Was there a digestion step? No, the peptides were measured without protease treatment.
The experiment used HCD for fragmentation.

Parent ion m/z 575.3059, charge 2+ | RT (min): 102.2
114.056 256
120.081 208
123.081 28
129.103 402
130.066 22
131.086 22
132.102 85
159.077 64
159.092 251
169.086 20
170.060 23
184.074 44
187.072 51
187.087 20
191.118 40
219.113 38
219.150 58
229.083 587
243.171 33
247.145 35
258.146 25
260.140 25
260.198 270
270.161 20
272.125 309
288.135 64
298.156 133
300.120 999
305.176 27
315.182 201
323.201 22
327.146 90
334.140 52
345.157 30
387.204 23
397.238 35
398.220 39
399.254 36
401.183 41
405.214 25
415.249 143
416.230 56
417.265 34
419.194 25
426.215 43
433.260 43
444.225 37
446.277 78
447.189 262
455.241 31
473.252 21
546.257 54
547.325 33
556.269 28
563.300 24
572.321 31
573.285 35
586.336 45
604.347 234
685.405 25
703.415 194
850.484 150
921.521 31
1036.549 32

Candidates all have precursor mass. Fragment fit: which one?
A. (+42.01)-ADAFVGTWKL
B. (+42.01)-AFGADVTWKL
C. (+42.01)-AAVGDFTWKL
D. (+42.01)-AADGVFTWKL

Option A, (+42.01)-ADAFVGTWKL. A count of matched b and y ions gives 14 for A, 6 for B, 7 for C and 9 for D.

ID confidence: 0.99
Fragment annotation: 114.056 is b1, 120.081 is immonium F, 132.102 is y1, 159.077 is internal GT, 159.092 is immonium W, 187.072 is internal DA, 191.118 is internal AF-28, 219.113 is internal AF, 219.150 is internal FV-28, 229.083 is b2, 243.171 is y2-17, 247.145 is internal FV, 258.146 is internal VGT, 260.140 is internal TW-28, 260.198 is y2, 272.125 is a3, 288.135 is internal TW, 300.120 is b3, 315.182 is internal WK, 327.146 is internal GTW-18, 334.140 is internal DAF, 345.157 is internal GTW, 398.220 is internal TWK-18, 405.214 is internal FVGT, 416.230 is internal TWK, 419.194 is a4, 444.225 is internal VGTW, 446.277 is y3, 447.189 is b4, 473.252 is internal GTWK, 546.257 is b5, 547.325 is y4, 586.336 is y5-18, 604.347 is y5, 685.405 is y6-18, 703.415 is y6, 850.484 is y7, 921.521 is y8, 1036.549 is y9